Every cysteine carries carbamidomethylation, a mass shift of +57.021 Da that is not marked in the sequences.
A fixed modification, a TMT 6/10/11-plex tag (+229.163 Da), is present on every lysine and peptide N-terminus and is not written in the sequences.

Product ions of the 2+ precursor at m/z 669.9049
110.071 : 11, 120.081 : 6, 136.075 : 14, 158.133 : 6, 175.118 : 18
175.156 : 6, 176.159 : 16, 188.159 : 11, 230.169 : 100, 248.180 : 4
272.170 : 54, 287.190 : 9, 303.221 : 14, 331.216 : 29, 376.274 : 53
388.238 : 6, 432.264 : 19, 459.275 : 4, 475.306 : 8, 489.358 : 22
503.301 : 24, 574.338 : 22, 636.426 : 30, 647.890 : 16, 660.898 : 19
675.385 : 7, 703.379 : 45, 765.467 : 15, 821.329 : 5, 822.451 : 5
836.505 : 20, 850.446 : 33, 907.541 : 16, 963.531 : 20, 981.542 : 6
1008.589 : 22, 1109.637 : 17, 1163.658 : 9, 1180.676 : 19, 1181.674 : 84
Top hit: TTAAEFLK (prob. 99%)
Modifications: only the fixed ones; Chemical formula: C56[13C]8H105N11[15N]2O17; Backbone bonds with an ion: 7 of 7; Protein: Uncharacterized protein (NEMVEDRAFT_v1g239850, A7RPU7); Observed mass: 1337.795 Da
Fragment matches: immonium F at 120.081; tag ion at 230.169; a1 at 303.221; b1 at 331.216; y1 at 376.274; b2 at 432.264; a3 at 475.306; y2 at 489.358; b3 at 503.301; b4 at 574.338; y3 at 636.426; parent-18^2+ at 660.898; a5 at 675.385; b5 at 703.379; y4 at 765.467; a6 at 822.451; y5 at 836.505; b6 at 850.446; y6 at 907.541; b7 at 963.531; y7 at 1008.589

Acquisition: The material is from Nematostella vectensis. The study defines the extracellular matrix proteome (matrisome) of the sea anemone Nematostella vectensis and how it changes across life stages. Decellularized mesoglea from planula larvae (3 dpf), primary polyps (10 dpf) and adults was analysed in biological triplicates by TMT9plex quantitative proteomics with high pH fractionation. The digest was prepared with trypsin. The instrument was Q Exactive.